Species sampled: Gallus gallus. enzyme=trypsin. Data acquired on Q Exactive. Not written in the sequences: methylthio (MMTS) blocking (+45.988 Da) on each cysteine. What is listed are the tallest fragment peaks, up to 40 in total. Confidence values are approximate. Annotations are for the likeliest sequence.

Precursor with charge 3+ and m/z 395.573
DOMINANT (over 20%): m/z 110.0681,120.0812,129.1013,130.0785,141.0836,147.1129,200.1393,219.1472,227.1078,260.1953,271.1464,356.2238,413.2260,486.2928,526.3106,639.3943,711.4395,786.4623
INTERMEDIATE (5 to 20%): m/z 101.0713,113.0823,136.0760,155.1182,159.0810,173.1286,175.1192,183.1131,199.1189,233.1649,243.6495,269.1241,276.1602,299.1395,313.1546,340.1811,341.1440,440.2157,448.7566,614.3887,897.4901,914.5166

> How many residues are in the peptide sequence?
Number of residues: 10.

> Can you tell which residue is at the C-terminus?
It is lysine (K).

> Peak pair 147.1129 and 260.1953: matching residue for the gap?
It works out to 113.0824, which fits leucine or isoleucine (L/I) (residue mass 113.0841).

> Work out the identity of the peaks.
* 147.1129 = y1 +K
* 260.1953 = y2 +I
* 486.2928 = y4 +PE
* 243.6495 = y4++
* 614.3887 = y5 +K
* 711.4395 = y6 +P
* 356.2238 = y6++
* 129.1013 = y1-H2O
* 200.1393 = a2
* 120.0812 = imm(F)

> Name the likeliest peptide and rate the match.
1. NLFVPKPEIK | very high, 99%
Another precursor seems to contribute: IGTQFLLHTR, charge 3, m/z 395.90; its peaks: y1 175.1192, y3 413.2260, y4 526.3106, y5 639.3943, y6 786.4623, y7 914.5166